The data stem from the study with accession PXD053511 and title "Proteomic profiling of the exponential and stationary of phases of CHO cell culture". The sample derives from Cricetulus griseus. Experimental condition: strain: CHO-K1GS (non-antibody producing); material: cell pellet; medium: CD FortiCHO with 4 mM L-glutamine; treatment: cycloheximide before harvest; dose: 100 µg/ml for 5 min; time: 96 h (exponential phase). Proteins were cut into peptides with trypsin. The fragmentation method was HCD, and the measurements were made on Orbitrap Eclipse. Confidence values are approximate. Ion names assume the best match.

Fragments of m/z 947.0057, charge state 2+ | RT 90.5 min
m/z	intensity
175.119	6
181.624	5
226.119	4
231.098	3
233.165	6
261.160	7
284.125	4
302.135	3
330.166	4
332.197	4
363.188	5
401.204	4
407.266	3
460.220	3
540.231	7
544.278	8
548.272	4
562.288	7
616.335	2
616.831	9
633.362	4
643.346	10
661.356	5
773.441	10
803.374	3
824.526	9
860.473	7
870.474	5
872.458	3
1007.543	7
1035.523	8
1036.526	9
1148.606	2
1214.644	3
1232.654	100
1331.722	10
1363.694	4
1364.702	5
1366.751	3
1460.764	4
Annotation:
226.119	int. PQ
231.098	int. TE
233.165	a2
261.160	b2
284.125	int. ATE-H2O
302.135	int. ATE
330.166	int. TEV
332.197	b3
363.188	y3
401.204	int. ATEV
460.220	int. PQFS
544.278	b5-H2O
562.288	b5
616.831	y11^2+
633.362	a6
643.346	b6-H2O
661.356	b6
773.441	y7
860.473	y8
1007.543	y9
1214.644	y11-H2O
1232.654	y11
1331.722	y12
1460.764	y13
Sequences that fit:
- FLATEVPQFSPSLISEK - 99%
Error: +2.0 ppm; Explained intensity: 74%; Bond coverage: 9 of 16; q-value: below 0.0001; Measured neutral mass: 1891.997 Da; Residues whose order the peaks leave open: F1-L2, P7-Q8, P11-I14, S15-K17